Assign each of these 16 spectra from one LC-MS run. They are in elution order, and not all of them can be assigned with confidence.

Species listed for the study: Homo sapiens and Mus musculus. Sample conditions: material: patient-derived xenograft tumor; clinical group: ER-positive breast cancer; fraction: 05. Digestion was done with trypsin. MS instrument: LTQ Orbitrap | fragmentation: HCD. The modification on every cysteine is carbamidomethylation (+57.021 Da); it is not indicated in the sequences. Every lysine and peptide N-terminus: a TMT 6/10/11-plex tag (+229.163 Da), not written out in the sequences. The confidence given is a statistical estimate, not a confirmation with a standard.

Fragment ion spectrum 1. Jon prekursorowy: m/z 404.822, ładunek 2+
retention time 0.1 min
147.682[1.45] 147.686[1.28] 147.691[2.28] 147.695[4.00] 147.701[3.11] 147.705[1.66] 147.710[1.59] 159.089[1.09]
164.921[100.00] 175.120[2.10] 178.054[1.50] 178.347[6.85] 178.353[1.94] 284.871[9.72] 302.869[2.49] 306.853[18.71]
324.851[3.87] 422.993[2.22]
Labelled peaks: no ion series assigned
Candidate sequences: unassigned

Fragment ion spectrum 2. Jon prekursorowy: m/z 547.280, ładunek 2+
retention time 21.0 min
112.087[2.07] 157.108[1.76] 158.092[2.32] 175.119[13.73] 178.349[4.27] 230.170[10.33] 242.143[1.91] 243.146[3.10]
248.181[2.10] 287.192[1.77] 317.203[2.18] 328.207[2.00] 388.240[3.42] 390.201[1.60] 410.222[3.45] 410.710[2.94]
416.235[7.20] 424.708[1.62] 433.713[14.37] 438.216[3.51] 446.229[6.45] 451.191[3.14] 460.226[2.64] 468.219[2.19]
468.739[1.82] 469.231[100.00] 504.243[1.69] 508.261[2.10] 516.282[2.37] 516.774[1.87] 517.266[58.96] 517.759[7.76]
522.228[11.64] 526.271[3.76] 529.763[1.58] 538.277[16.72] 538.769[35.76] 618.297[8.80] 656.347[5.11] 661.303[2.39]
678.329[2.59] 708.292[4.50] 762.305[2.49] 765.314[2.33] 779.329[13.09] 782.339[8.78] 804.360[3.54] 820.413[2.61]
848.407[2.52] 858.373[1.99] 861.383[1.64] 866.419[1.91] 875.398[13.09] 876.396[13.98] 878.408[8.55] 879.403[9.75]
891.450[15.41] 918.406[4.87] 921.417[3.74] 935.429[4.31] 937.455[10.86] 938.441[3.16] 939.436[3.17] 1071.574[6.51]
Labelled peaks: no ion series assigned
Candidate sequences: no confident match

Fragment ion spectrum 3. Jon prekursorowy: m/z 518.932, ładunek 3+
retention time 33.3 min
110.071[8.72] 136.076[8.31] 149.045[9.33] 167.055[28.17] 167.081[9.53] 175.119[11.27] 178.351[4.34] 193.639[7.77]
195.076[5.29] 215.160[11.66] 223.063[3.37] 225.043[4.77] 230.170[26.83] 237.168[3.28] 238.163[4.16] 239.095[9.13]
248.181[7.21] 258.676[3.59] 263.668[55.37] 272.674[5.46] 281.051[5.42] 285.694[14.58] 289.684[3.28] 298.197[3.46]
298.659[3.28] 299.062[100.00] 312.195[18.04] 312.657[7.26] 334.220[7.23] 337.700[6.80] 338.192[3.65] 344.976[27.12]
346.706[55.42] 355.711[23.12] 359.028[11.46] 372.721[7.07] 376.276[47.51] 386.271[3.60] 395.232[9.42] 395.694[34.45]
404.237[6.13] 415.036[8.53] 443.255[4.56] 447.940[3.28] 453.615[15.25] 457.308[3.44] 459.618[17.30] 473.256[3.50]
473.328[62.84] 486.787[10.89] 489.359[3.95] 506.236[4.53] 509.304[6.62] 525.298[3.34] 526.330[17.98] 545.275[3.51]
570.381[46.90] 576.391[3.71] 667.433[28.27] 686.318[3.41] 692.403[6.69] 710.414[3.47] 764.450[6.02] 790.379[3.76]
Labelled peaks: no ion series assigned
Candidate sequences: no reliable match

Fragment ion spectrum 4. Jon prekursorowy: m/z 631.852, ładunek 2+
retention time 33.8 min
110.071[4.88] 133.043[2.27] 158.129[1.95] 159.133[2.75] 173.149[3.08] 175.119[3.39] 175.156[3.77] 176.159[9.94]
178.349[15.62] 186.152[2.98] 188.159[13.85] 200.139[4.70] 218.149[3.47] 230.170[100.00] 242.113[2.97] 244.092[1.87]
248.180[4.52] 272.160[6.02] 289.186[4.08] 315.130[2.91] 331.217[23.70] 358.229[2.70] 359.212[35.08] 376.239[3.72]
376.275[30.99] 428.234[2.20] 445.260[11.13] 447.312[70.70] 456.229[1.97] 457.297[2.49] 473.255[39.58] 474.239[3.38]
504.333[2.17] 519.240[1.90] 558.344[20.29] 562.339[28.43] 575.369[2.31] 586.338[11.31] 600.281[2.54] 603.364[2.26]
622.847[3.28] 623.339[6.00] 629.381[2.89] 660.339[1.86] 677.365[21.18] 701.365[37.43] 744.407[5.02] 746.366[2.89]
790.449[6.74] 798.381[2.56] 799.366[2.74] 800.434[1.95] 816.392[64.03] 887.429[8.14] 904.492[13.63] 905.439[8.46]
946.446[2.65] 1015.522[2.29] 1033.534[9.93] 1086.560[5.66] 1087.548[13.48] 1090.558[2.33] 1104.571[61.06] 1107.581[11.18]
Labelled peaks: no ion series assigned
Candidate sequences: not identified

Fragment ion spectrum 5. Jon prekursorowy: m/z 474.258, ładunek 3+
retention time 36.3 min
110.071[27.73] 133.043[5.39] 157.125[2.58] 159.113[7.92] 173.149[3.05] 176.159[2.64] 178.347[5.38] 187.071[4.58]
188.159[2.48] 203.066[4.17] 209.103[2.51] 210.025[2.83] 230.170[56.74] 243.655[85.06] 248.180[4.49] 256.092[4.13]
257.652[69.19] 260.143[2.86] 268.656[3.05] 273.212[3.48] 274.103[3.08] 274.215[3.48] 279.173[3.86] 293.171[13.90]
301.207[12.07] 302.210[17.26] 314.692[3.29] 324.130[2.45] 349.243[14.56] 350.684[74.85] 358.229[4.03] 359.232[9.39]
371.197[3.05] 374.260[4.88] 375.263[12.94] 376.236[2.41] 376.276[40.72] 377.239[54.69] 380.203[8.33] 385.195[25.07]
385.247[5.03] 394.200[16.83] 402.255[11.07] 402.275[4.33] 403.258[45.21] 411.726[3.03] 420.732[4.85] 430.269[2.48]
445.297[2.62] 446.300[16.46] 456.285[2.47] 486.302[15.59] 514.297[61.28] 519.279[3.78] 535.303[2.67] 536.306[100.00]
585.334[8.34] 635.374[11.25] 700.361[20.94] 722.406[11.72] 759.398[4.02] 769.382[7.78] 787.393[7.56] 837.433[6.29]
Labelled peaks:
* 536.306 = y2
* 257.652 = b2++
* 514.297 = b2
* 230.170 = tag ion
* 377.239 = b1
* 376.276 = y1
* 110.071 = imm(H)
* 486.302 = a2
* 349.243 = a1
* 133.043 = imm(C(cam))
* 519.279 = y2-NH3
* 268.656 = y2++
* 260.143 = y2-NH3++
* 209.103 = int(HA)
Candidate sequences:
1) FHHAYCK (prob. 0.35)
Probably co-isolated: FHADSVCK (3+, m/z 474.59): b3 585.334, y3 635.374, b4 700.361, y4 722.406, b5 787.393, y5 837.433

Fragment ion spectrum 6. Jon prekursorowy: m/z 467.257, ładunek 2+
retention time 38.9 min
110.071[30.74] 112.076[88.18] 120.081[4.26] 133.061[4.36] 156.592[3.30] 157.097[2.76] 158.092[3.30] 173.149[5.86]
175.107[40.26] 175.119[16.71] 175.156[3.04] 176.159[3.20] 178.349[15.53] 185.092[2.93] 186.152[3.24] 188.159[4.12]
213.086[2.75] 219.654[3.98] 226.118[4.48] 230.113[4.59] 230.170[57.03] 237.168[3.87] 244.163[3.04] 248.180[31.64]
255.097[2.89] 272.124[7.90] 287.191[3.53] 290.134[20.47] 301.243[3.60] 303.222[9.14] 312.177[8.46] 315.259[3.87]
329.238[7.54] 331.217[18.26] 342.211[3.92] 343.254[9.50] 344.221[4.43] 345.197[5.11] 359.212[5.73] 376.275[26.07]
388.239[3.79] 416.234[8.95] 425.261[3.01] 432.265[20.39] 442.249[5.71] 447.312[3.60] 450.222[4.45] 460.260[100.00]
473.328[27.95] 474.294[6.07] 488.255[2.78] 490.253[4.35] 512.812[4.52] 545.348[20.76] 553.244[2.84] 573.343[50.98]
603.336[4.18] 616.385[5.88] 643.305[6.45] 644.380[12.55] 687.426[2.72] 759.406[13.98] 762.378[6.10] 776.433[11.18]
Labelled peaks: no ion series assigned
Candidate sequences: no confident match

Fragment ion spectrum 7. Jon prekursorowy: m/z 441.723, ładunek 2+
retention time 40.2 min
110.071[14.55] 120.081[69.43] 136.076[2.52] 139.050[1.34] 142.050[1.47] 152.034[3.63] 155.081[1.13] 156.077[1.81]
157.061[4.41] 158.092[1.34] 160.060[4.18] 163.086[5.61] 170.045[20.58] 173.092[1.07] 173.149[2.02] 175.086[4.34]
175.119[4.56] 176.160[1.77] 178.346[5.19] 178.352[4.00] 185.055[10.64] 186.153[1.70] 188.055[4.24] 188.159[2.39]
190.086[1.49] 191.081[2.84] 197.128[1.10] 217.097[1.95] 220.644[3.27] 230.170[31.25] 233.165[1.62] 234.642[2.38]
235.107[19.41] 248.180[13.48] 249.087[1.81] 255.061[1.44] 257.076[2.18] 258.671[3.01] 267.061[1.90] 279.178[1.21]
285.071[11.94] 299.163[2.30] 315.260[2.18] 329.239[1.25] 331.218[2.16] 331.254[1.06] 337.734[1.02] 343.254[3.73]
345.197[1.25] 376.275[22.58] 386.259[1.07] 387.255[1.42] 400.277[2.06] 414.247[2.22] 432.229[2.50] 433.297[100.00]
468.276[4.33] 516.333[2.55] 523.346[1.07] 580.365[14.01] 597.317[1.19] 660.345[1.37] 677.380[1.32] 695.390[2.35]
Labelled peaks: no ion series assigned
Candidate sequences: unassigned

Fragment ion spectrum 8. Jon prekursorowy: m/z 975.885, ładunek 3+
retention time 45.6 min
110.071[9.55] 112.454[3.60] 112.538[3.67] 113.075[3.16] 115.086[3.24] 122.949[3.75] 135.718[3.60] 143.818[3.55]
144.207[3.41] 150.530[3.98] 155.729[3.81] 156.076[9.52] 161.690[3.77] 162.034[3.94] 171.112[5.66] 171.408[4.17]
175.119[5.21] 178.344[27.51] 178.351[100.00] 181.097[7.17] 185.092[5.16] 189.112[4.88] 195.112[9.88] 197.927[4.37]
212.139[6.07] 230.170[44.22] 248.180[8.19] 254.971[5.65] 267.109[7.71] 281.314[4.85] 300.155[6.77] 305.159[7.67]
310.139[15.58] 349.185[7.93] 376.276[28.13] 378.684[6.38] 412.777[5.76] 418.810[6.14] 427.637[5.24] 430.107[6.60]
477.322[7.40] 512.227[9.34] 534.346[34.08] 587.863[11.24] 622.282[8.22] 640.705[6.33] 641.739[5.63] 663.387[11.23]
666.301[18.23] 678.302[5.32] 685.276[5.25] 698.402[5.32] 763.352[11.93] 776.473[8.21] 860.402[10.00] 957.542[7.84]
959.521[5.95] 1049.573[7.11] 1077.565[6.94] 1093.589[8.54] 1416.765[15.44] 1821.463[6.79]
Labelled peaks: no ion series assigned
Candidate sequences: not identified

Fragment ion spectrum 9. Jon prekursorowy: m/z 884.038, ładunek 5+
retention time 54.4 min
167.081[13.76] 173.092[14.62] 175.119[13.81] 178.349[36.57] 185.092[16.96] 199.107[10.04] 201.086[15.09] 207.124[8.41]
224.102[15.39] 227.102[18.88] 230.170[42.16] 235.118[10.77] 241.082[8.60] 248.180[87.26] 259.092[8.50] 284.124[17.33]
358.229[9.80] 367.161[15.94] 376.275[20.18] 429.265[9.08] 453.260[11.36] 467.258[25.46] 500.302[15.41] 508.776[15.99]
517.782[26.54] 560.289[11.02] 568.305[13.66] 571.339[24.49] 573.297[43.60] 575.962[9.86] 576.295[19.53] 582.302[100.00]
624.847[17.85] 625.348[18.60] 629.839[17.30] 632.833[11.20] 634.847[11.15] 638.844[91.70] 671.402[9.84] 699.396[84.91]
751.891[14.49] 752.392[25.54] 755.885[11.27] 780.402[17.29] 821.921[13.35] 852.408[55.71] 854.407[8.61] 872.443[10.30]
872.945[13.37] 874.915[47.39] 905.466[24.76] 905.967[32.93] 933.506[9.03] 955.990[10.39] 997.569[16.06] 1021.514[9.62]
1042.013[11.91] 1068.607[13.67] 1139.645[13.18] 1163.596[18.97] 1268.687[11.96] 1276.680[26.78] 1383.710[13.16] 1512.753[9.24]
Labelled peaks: no ion series assigned
Candidate sequences: no reliable match

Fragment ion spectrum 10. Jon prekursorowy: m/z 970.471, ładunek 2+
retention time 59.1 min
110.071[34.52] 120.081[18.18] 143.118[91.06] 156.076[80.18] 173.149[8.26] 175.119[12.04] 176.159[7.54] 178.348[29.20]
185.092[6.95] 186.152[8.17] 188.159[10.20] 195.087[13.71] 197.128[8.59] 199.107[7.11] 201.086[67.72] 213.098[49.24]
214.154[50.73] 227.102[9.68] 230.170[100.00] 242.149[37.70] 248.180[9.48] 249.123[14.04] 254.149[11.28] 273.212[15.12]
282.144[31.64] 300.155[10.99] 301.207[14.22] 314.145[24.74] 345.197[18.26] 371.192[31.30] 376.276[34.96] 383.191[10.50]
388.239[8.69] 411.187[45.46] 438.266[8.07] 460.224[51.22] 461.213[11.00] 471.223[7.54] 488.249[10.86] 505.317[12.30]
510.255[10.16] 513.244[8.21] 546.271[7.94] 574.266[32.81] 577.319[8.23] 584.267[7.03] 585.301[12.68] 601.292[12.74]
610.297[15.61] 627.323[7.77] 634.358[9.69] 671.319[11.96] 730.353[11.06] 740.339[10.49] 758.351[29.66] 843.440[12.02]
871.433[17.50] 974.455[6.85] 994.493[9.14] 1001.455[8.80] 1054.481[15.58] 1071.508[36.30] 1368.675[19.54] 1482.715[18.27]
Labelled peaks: no ion series assigned
Candidate sequences: unknown

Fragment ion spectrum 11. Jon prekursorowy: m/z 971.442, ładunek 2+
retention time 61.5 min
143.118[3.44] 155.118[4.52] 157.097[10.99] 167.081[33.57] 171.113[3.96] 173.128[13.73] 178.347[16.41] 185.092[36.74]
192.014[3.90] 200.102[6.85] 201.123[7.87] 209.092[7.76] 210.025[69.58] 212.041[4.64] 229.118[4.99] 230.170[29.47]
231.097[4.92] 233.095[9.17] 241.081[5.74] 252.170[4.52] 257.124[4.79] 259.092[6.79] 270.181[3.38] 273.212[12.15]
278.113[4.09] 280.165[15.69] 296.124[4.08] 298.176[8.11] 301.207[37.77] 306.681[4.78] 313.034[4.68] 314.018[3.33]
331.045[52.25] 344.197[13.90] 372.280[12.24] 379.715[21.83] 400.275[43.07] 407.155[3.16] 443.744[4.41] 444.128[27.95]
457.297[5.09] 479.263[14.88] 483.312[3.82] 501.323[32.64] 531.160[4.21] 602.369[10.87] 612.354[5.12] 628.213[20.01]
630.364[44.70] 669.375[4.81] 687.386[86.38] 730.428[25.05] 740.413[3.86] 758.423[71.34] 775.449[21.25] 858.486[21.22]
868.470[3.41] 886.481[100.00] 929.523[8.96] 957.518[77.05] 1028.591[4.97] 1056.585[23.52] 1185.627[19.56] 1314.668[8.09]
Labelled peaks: no ion series assigned
Candidate sequences: no confident match

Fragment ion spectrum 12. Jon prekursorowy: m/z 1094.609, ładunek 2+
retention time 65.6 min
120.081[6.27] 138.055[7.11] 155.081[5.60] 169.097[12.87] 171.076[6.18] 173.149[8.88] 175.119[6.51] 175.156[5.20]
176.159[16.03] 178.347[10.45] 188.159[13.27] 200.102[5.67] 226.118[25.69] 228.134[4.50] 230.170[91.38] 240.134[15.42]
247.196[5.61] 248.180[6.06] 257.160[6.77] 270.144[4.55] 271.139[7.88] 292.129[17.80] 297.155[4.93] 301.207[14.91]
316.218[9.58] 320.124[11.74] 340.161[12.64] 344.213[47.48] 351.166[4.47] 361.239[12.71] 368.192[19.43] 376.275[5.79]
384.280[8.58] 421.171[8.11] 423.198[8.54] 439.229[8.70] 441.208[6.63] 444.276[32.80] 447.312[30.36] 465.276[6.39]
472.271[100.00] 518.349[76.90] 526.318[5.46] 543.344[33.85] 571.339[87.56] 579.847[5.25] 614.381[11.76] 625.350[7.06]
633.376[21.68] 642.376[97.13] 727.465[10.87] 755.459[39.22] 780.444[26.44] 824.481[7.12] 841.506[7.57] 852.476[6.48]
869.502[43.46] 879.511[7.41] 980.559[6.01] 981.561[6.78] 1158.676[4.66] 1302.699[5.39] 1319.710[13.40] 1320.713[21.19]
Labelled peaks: no ion series assigned
Candidate sequences: unknown

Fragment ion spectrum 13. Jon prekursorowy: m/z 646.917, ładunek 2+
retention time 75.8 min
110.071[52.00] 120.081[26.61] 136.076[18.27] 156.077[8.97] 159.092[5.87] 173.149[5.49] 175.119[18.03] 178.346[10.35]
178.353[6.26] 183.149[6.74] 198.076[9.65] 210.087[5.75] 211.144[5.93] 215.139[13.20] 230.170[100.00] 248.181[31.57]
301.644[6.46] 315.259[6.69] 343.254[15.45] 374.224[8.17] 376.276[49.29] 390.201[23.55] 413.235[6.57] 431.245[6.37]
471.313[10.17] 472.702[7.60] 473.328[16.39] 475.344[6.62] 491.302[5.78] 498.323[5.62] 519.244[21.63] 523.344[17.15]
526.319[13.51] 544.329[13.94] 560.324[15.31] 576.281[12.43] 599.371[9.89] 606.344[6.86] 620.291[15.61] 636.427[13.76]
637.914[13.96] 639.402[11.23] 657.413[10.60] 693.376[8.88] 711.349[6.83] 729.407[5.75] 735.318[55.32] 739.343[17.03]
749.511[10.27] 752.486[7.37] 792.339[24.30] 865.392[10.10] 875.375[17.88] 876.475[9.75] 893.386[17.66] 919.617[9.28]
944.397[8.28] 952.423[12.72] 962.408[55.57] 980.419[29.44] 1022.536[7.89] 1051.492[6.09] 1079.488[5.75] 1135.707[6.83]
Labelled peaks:
* 230.170 = tag ion
* 376.276 = y1
* 120.081 = imm(F)
* 523.344 = y2
* 637.914 = prec-H2O++
* 544.329 = b4
* 636.427 = y3
* 526.319 = b4-H2O
* 639.402 = b5-H2O
* 657.413 = b5
* 749.511 = y4
* 919.617 = y6
* 374.224 = b2
* 752.486 = b6-H2O
Candidate sequences:
1) SGAVLLFK (prob. 0.65)
2) NISIIFK (prob. 0.10)
Another sequence also explains some of the peaks.

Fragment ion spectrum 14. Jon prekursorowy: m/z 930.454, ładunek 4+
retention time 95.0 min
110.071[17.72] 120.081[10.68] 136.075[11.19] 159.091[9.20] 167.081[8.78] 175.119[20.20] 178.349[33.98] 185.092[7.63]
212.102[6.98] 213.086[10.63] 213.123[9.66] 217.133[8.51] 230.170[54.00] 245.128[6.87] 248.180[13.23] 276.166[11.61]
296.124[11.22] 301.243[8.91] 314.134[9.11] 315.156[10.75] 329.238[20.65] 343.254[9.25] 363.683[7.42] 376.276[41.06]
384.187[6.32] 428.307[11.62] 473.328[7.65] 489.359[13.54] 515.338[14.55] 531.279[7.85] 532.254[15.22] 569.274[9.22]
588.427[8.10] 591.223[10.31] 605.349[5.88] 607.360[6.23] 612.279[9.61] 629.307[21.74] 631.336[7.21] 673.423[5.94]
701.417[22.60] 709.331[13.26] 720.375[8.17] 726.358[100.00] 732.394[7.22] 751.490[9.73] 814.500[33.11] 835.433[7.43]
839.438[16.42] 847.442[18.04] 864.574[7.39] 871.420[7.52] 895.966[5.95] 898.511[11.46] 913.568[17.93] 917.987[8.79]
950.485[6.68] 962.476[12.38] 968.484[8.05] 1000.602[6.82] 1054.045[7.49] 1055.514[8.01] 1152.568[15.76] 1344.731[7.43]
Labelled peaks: no ion series assigned
Candidate sequences: no reliable match

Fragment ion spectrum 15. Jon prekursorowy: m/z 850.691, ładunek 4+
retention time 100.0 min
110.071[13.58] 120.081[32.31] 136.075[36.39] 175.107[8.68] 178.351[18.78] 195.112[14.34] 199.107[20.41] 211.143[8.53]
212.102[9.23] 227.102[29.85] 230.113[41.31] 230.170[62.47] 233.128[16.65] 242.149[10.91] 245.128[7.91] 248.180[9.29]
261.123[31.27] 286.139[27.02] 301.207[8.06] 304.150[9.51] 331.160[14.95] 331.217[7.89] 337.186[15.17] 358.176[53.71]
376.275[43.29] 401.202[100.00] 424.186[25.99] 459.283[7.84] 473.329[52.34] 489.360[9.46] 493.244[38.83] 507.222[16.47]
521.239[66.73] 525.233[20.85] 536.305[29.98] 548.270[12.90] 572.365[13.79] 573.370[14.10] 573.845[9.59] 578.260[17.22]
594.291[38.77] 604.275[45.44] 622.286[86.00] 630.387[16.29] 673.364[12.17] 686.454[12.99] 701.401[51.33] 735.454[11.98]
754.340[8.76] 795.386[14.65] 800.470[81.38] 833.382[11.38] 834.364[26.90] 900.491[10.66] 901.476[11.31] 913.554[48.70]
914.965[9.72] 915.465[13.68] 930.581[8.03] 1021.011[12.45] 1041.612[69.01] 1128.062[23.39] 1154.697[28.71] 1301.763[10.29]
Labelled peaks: no ion series assigned
Candidate sequences: no peptide assigned

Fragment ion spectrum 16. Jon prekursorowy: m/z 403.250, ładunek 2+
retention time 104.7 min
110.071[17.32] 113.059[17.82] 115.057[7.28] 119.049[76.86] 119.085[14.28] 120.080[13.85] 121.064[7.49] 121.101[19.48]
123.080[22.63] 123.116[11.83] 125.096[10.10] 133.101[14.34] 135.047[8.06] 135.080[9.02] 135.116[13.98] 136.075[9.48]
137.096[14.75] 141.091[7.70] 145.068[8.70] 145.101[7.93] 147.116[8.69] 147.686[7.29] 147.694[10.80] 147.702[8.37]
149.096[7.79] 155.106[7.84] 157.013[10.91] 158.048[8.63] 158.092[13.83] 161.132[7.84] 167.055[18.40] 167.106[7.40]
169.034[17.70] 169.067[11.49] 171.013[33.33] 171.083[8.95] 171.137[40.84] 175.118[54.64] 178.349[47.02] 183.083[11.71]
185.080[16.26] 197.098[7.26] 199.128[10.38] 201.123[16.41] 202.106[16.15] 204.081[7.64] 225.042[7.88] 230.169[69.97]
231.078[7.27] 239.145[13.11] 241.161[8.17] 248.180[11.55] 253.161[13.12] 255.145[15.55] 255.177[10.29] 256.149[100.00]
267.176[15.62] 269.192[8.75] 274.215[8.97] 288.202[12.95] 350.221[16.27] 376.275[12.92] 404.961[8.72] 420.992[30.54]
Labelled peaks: no ion series assigned
Candidate sequences: unknown